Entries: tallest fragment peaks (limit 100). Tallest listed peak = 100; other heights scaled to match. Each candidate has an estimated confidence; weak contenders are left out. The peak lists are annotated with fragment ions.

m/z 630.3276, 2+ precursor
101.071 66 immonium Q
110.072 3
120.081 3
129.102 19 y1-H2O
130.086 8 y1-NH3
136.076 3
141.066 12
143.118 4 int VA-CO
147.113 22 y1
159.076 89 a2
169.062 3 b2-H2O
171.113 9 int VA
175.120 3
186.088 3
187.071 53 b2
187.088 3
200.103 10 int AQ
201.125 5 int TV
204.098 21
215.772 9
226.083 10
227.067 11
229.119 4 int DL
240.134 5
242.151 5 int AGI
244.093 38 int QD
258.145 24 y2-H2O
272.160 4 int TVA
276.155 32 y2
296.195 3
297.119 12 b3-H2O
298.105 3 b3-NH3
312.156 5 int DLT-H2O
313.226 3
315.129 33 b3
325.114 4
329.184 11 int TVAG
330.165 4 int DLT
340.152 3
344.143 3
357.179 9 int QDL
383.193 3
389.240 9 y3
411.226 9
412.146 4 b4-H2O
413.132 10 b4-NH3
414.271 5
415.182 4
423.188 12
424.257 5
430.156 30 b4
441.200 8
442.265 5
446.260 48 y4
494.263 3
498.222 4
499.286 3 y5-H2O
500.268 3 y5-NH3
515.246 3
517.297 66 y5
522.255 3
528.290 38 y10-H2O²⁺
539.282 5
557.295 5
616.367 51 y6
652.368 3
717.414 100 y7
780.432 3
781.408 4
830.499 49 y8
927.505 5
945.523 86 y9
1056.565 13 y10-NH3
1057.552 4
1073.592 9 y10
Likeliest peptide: DAQDLTVAGIEK
Confidence: very strong, 99%
PTMs: none | Theoretical neutral mass: 1258.6405 Da | Explained intensity: 84% | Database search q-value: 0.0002

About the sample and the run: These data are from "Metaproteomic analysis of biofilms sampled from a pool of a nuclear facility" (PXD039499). The sample: organism: biofilm bacterial community (Sphingomonas, Caulobacter, Acidovorax); material: biofilm scraped from pool wall; setting: storage pool for radioactive materials in a nuclear facility. Proteins were subjected to digestion with trypsin. The measurements were made on Q Exactive HF.